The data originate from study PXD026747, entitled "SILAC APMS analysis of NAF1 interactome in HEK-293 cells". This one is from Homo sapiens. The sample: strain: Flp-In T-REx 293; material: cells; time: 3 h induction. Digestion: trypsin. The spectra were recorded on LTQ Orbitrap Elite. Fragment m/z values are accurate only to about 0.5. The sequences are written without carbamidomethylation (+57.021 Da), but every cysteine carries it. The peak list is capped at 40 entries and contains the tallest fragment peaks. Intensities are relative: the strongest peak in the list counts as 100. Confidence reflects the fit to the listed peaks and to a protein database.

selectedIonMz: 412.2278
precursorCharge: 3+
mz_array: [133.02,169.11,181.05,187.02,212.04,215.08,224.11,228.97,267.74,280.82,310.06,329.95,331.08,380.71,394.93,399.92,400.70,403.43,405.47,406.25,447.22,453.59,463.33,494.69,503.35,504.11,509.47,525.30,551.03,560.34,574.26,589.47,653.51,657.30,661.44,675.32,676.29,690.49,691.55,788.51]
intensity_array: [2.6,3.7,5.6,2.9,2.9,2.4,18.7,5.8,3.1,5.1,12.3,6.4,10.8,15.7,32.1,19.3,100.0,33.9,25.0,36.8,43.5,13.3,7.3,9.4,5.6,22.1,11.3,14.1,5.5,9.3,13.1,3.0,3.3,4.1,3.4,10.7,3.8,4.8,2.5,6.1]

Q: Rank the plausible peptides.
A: GQR(+6)PETLHER(+6) [0.99]

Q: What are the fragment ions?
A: y3 = 447.22, precursor-H2O+++ = 406.25, b7++ = 394.93, y3++ = 224.11, y8++ = 525.30, b5 = 574.26, y2 = 310.06, y5++ or b3-NH3 = 331.08, b6 = 675.32, y4 = 560.34, b8++ = 463.33, b7 = 788.51, y1 = 181.05, y4++ = 280.82, b6-H2O = 657.30, b6 iso1 = 676.29, b2-NH3 = 169.11, y5 = 661.44, y9++ = 589.47